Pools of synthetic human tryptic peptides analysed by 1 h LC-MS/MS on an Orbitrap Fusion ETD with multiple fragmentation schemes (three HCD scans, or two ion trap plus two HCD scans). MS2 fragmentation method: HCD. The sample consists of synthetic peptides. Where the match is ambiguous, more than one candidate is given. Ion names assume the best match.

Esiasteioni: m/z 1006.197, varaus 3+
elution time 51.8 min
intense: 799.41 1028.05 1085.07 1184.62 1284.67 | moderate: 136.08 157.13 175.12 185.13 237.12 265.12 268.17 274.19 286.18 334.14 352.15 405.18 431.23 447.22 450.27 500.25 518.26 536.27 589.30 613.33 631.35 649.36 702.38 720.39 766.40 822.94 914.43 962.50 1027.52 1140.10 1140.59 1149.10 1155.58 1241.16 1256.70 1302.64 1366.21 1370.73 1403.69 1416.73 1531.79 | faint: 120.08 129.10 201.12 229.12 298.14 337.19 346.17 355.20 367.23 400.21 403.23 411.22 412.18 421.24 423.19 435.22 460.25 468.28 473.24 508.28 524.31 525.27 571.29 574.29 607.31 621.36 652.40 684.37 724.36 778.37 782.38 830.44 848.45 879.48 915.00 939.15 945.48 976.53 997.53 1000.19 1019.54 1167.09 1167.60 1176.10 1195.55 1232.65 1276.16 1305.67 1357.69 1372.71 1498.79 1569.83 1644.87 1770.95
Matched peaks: Imm-F (120.08), Imm-Y (136.08), a2 (157.13), y1 (175.12), b2 (185.13), internal SL (201.12), internal ID (229.12), internal TY-CO (237.12), internal TY (265.12), b3-H2O (268.17), y2 (274.19), b3 (286.18), internal PEA (298.14), internal TYS-H2O (334.14), internal TYS (352.15), y7++ (400.21), y3 (403.23), internal PEAI (411.22), internal NPEA (412.18), b4-H2O (431.23), internal YSLA (435.22), y4 (460.25), a5 (508.28), b5-H2O (518.26), internal PEAIL (524.31), b5 (536.27), y5 (574.29), a6 (621.36), b6-H2O (631.35), b6 (649.36), internal PEAILK (652.40), b7-H2O (702.38), b7 (720.39), y13++ (766.40), y7-NH3 (782.38), y7 (799.41), y14++ (822.94), b8-H2O (830.44), b8 (848.45), y15++ (879.48), y8 (914.43), y16++ (915.00), b9 (962.50), precursor-H2O+++ (1000.19), y18-NH3++ (1019.54), y9 (1027.52), y18++ (1028.05), y19++ (1085.07), y20-H2O++ (1140.10), y20-NH3++ (1140.59), y20++ (1149.10), y10 (1155.58), y21-NH3++ (1176.10), y21++ (1184.62), y22-NH3++ (1232.65), y22++ (1241.16), y23-NH3++ (1276.16), y23++ (1284.67), y11 (1302.64), y24-NH3++ (1357.69), y24++ (1366.21), b13 (1372.71), y12 (1403.69), y25++ (1416.73), y13 (1531.79), y14 (1644.87)
Leading candidate: AITYSLAQNPEAILKTFQIDPQNGEVR (high)
Modifications: none
Formula: C134H214N36O43
Share of listed intensity explained: 84%
Bonds covered: 23 of 26